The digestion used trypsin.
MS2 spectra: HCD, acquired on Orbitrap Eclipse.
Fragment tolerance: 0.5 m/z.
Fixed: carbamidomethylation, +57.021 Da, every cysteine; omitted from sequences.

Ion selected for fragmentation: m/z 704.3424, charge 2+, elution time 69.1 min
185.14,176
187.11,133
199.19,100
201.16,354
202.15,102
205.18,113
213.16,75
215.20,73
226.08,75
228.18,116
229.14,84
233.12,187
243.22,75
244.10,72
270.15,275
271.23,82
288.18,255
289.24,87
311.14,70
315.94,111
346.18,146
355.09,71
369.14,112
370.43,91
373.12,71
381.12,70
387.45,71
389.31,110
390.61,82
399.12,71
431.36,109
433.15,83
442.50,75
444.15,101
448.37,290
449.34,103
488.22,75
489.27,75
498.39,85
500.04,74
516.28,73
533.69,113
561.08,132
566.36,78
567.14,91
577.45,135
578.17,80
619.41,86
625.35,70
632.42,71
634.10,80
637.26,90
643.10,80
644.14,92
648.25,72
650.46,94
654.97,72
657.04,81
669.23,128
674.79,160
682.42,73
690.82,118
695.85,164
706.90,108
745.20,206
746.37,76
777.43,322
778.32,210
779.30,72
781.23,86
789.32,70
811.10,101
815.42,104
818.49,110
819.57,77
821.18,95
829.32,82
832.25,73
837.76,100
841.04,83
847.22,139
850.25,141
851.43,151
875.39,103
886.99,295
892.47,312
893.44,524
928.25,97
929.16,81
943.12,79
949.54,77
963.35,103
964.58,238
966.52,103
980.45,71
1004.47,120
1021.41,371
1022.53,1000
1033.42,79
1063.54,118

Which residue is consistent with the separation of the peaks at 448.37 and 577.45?
The spacing of 129.08 matches glutamate (E), whose residue mass is 129.04.

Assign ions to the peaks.
y3+ = 448.37; y4+ = 577.45; y6+ = 777.43; y6++ = 389.31; y7+ = 892.47; y8+ = 1021.41; b2+ = 201.16; b5+ = 516.28; y7-NH3+ = 875.39; y8-NH3+ = 1004.47; b3-H2O+ = 270.15; a5+ = 488.22; b3+ or y2+ = 288.18; y3+ 13C = 449.34; y6+ 13C = 778.32

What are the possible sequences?
SLSVEDSLECLR [confident]

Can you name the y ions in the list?
y3, y4, y6, y7 and y8.

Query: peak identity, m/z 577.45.
mz=577.45; ion=y4+; description=the last 4 residues (ECLR), charge 1+